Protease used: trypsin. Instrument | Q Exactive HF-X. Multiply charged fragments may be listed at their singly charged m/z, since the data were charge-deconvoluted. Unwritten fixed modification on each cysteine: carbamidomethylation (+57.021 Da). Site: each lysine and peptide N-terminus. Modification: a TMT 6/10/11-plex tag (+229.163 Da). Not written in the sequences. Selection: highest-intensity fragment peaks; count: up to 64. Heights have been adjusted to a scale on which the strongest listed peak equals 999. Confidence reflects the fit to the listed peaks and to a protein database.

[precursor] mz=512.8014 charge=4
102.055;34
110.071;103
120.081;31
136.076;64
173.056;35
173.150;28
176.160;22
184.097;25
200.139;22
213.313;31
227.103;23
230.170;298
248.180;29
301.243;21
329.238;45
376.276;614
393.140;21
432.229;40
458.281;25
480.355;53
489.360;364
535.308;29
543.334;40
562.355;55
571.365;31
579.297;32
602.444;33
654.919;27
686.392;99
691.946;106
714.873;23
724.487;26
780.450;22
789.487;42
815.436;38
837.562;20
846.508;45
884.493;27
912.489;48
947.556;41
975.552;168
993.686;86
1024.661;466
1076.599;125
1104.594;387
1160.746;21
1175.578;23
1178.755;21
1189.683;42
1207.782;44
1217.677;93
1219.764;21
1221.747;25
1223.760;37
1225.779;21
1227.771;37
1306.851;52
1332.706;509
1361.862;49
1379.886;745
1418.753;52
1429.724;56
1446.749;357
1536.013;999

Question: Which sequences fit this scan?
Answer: SDKGEELDNLIK
Posterior probability: 0.99

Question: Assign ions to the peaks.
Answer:
ion	m/z
y1	376.276
b8	1332.706
b6	1104.594
y2	489.360
b9	1446.749
cleaved tag	230.170
b5	975.552
a6	1076.599
b7	1217.677
b9-NH3	1429.724
a9	1418.753
b4	846.508
b3	789.487
a7	1189.683
a5	947.556
b2	432.229
immonium E	102.055
y3	602.444
b9-H2O++	714.873

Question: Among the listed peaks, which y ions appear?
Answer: y1, y2 and y3.

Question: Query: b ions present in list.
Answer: b2, b3, b4, b5, b6, b7, b8 and b9.

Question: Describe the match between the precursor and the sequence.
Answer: Calculation gives m/z 512.8015, hence an error of -0.2 ppm.

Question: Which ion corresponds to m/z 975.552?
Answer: Peak m/z 975.552 -> b5: the first 5 residues (SDKGE), charge 1+.